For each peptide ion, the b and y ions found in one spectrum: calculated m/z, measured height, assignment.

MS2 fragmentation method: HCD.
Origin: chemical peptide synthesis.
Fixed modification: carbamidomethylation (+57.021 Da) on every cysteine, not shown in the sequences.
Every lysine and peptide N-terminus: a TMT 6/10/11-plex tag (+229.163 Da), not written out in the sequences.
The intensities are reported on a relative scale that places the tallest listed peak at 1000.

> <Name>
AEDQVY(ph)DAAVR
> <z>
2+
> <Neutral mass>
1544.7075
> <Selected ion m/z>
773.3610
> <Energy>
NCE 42
175.119=810 y1
274.187=120 y2
301.207=220 b1
345.224=130 y3
416.262=1000 y4
430.250=190 b2
531.289=50 y5
545.277=570 b3
673.335=470 b4
772.404=260 b5
774.318=30 y6
873.387=40 y7
1001.445=30 y8
1015.434=30 b6
1116.472=40 y9
1130.460=140 b7
1201.498=50 b8
1272.535=20 b9
1371.603=40 b10

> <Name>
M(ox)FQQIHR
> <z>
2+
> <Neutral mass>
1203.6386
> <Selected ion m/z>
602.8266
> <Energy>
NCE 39
175.119=1000 y1
312.178=110 y2
377.206=60 b1
425.262=30 y3
553.320=40 y4
652.333=30 b3
681.379=60 y5
780.391=70 b4
828.448=180 y6
893.475=40 b5
1030.534=30 b6

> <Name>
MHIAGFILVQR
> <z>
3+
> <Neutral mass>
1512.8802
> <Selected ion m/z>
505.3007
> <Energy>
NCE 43
175.119=160 y1
249.638=120 b2 2+
303.178=60 y2
306.180=60 b3 2+
341.699=30 b4 2+
361.211=510 b1
370.210=100 b5 2+
402.246=130 y3
498.270=1000 b2
515.330=250 y4
611.354=70 b3
628.414=110 y5
682.391=30 b4
739.412=70 b5
775.482=30 y6
832.504=150 y7
886.481=20 b6
903.541=130 y8

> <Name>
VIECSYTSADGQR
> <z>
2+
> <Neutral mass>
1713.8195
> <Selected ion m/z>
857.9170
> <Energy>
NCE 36
175.119=240 y1
303.178=10 y2
329.239=440 b1
360.199=1000 y3
442.323=180 b2
475.226=30 y4
546.263=30 y5
571.365=160 b3
633.295=40 y6
731.396=80 b4
734.343=40 y7
818.428=120 b5
897.406=40 y8
981.491=70 b6
984.438=50 y9
1082.539=50 b7
1144.469=90 y10
1169.571=20 b8
1240.608=10 b9
1273.511=90 y11
1355.635=90 b10
1386.595=130 y12
1540.715=30 b12

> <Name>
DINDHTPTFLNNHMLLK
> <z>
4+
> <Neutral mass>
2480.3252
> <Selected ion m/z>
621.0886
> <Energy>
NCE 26
376.276=175 y1
412.709=413 b5 2+
435.775=48 y5 2+
463.232=920 b6 2+
489.360=222 y2
519.632=63 y11 3+
553.315=32 y12 3+
562.283=32 b8 2+
583.623=190 b13 3+
599.001=32 y13 3+
602.444=317 y3
606.360=63 y8 2+
627.303=175 b14 3+
664.998=79 b15 3+
679.894=63 y9 2+
687.351=222 b4
713.052=32 y16 3+
730.418=63 y10 2+
733.484=175 y4
749.380=32 b11 2+
778.945=1000 y11 2+
806.402=127 b12 2+
824.410=63 b5
829.469=111 y12 2+
925.458=32 b6

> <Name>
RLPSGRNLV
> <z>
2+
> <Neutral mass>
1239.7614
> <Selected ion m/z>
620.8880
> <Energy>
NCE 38
118.086=70 y1
231.170=110 y2
386.271=990 b1
428.256=310 y8 2+
448.785=740 b6 2+
505.806=650 b7 2+
562.349=580 b8 2+
740.462=100 b5
742.421=850 y7
855.505=1000 y8

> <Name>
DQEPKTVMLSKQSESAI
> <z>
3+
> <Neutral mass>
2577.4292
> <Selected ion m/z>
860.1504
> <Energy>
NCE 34
132.102=80 y1
345.197=900 b1
473.256=390 b2
528.808=360 b5 2+
579.332=540 b6 2+
602.298=1000 b3
628.866=830 b7 2+
694.386=640 b8 2+
750.928=230 b9 2+
794.444=220 b10 2+
973.073=120 b11 2+
989.076=620 y14 2+
991.562=180 y7
1053.598=90 y15 2+
1078.594=370 y8
1117.627=110 y16 2+
1191.678=210 y9
1322.719=180 y10
1421.787=110 y11
1522.835=90 y12

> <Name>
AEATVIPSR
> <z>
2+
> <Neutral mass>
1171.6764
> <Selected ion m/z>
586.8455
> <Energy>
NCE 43
175.119=690 y1
262.151=40 y2
301.207=260 b1
359.204=440 y3
430.250=340 b2
472.288=120 y4
501.287=330 b3
571.356=70 y5
602.335=1000 b4
672.404=60 y6
701.403=570 b5
743.441=200 y7
814.487=140 b6
872.484=90 y8

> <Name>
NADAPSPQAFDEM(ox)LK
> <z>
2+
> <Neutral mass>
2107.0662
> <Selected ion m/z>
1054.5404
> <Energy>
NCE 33
344.213=150 b1
376.276=260 y1
415.250=120 b2
489.360=90 y2
530.277=1000 b3
601.314=440 b4
636.395=20 y3
698.367=30 b5
765.438=30 y4
785.399=190 b6
880.465=20 y5
1010.510=80 b8
1027.533=20 y6
1081.548=70 b9
1228.616=20 b10
1323.682=20 y9
1343.643=100 b11
1472.686=20 b12
1507.766=20 y11
1578.803=20 y12

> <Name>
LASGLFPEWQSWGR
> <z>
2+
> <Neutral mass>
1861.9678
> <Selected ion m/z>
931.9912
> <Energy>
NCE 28
175.119=200 y1
232.140=80 y2
343.254=840 b1
414.291=540 b2
418.220=60 y3
501.323=350 b3
505.252=120 y4
558.345=240 b4
633.310=100 y5
671.429=660 b5
818.497=1000 b6
819.390=300 y6
1044.593=320 b8
1045.485=600 y8
1192.553=270 y9
1230.672=50 b9
1305.637=60 y10
1358.731=80 b10
1362.659=150 y11
1449.691=210 y12
1520.728=270 y13

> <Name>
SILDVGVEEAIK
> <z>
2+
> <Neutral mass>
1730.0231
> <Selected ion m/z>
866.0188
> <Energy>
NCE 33
317.202=260 b1
376.276=620 y1
430.286=380 b2
489.360=200 y2
543.370=250 b3
560.397=260 y3
658.397=1000 b4
689.440=180 y4
757.466=330 b5
814.487=170 b6
818.482=220 y5
913.556=170 b7
917.551=70 y6
974.572=370 y7
1042.598=100 b8
1073.640=370 y8
1171.641=110 b9
1188.667=140 y9
1242.678=100 b10
1301.751=140 y10
1355.762=80 b11
1414.835=40 y11